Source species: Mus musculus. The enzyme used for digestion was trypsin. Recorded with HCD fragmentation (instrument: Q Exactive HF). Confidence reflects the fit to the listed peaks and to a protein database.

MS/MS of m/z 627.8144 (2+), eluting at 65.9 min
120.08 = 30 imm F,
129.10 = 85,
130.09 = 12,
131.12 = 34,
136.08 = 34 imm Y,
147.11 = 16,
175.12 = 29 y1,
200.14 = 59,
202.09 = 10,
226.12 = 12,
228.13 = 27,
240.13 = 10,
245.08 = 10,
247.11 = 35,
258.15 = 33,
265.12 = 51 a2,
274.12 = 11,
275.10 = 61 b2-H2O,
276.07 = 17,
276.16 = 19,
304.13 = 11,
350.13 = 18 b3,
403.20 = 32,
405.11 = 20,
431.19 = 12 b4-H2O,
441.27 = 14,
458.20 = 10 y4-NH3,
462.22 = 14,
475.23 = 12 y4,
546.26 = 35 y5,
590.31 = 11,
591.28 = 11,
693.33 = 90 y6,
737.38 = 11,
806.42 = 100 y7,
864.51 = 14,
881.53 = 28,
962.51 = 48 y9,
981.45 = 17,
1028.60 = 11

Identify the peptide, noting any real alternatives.
EYGVIFANGER 0.99

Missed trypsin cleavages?
No.

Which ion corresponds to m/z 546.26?
The ion y5 gives the peak at m/z 546.26; it corresponds to the last 5 residues (ANGER), charge 1+.